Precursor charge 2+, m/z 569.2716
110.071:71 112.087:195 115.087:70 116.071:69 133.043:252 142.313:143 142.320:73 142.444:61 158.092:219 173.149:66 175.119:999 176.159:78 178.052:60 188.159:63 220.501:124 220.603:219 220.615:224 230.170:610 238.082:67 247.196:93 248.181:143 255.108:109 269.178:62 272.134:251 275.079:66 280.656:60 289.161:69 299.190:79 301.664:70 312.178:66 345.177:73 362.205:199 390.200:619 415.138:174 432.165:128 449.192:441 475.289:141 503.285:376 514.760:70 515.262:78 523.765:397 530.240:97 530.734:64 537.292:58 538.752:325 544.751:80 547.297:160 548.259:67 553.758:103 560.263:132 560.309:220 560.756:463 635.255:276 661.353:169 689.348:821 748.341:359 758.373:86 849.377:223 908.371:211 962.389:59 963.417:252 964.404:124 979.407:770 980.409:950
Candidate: (+229.16)-C(+57.02)LGEC(+57.02)NR (very high)
Calculated monoisotopic mass: 1136.5270 Da; Share of listed intensity explained: 55%; Bond coverage: 6 of 6; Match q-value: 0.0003; Neutral mass: 1136.529 Da
Fragment ions: 175.119: y1, 289.161: y2, 449.192: y3, 635.255: y5, 748.341: y6, 390.200: b1, 503.285: b2, 560.309: b3, 689.348: b4, 849.377: b5, 963.417: b6, 158.092: y1-17, 272.134: y2-17, 432.165: y3-17, 362.205: a1, 475.289: a2, 661.353: a4, 560.263: parent-18^2, 560.756: parent-17^2, 275.079: C(+57.02)N internal, 112.087: immonium R-17, 133.043: immonium C(cam), 230.170: cleaved tag

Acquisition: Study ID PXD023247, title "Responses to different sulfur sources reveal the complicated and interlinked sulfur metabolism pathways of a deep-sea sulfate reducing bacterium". The sample comes from Oceanidesulfovibrio marinus. Sample conditions: run type: fraction series; strain: CS1; material: cells. Protease used: trypsin. Instrument and fragmentation method: Q Exactive Plus, HCD.